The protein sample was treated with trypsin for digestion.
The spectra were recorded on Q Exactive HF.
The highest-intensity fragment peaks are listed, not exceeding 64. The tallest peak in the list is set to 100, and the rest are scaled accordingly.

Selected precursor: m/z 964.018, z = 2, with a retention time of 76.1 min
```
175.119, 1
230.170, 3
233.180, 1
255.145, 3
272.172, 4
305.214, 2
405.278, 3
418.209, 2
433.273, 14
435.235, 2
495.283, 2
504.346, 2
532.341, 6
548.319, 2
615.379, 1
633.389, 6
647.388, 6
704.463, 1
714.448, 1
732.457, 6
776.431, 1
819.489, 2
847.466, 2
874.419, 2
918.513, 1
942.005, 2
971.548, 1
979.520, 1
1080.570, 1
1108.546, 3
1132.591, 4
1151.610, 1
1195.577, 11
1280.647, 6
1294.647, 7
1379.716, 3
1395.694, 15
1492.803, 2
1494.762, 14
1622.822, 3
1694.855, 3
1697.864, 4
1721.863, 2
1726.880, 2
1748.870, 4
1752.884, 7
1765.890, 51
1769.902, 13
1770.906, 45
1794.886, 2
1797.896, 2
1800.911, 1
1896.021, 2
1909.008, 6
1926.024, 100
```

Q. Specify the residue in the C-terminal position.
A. It is arginine (R).

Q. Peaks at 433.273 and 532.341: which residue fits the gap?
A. Observed 99.068, residue mass 99.068, matched to valine (V).

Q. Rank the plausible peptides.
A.
#1 (tmtpro)-QVTVSC(cam)TAEVLYPR (confident)

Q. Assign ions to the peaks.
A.
mz,ion
175.119,y1
255.145,y2-NH3
272.172,y2
305.214,tag ion
405.278,a1
418.209,y3-NH3
433.273,b1
435.235,y3
504.346,a2
532.341,b2
548.319,y4
615.379,b3-H2O
633.389,b3
647.388,y5
704.463,a4
714.448,b4-H2O
732.457,b4
776.431,y6
819.489,b5
847.466,y7
979.520,b6
1080.570,b7
1108.546,y9
1151.610,b8
1195.577,y10
1280.647,b9
1294.647,y11
1379.716,b10
1395.694,y12
1492.803,b11
1494.762,y13

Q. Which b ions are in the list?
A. b1, b2, b3, b4, b5, b6, b7, b8, b9, b10 and b11.

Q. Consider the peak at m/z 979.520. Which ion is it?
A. That peak, m/z 979.520, is b6: the first 6 residues (QVTVSC), charge 1+.